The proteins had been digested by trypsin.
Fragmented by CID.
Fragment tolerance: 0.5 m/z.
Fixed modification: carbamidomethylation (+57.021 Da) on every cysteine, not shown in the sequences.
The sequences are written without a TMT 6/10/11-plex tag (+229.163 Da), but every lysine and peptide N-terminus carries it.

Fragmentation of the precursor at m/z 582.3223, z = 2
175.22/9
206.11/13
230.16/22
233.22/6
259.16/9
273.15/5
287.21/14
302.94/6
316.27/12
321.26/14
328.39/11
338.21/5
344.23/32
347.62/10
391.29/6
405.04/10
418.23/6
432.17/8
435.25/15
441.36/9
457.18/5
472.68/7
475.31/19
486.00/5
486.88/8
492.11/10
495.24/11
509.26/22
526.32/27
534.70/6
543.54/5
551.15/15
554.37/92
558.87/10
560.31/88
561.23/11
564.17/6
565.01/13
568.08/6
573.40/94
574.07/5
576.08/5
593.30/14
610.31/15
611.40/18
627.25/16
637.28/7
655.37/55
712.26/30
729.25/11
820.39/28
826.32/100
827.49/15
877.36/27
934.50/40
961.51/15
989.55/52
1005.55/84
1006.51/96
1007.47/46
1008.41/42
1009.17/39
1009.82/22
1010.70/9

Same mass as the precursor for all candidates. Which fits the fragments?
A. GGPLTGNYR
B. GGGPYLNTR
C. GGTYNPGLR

GGPLTGNYR, listed as A. b and y ions matched: 14 for A, 6 for B and 6 for C.

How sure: near certain
Labelled peaks: 175.22: y1 | 259.16: a1 | 287.21: b1 | 316.27: a2 | 338.21: y2 | 344.23: b2 | 435.25: y3-NH3 | 441.36: b3 | 509.26: y4 | 526.32: a4 | 554.37: b4 | 573.40: precursor-H2O++ | 593.30: y5-NH3 | 610.31: y5 | 637.28: b5-H2O | 655.37: b5 | 820.39: y7 | 826.32: b7 | 827.49: b7 M+1 | 877.36: y8 | 961.51: a8 | 989.55: b8